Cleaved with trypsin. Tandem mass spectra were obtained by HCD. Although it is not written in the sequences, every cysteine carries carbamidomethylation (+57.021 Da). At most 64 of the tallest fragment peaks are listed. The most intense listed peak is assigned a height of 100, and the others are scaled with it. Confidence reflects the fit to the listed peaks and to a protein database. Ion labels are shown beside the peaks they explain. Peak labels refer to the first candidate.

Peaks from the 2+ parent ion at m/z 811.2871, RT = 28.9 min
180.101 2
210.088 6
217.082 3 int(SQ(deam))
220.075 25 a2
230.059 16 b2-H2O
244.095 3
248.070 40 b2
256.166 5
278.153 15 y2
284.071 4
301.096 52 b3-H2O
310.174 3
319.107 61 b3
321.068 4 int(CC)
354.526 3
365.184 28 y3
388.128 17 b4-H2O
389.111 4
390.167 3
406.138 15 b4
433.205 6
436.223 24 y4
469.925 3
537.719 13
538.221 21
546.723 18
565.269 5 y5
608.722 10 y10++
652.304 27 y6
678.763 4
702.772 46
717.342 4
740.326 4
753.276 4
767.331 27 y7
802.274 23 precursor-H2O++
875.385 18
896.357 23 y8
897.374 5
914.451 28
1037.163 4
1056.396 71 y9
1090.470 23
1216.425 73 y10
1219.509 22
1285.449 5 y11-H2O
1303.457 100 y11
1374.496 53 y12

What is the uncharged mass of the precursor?
1620.560 Da; that is (m/z − 1.00728) times 2.

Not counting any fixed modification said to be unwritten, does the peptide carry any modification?
Yes, as follows: deamidation on Q10.

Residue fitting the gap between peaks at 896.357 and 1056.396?
The residue matching the gap of 160.039 is cysteine (C) with carbamidomethylation, residue mass 160.031.

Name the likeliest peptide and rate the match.
CSASCCEDSQ(deam)ASMK - firm, 99%

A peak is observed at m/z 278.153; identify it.
For m/z 278.153, the assignment is y2: the last 2 residues (MK), charge 1+.

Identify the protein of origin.
Protein FAM136A (FAM136A, Q96C01), residues 35 to 48.

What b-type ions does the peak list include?
b2, b3 and b4.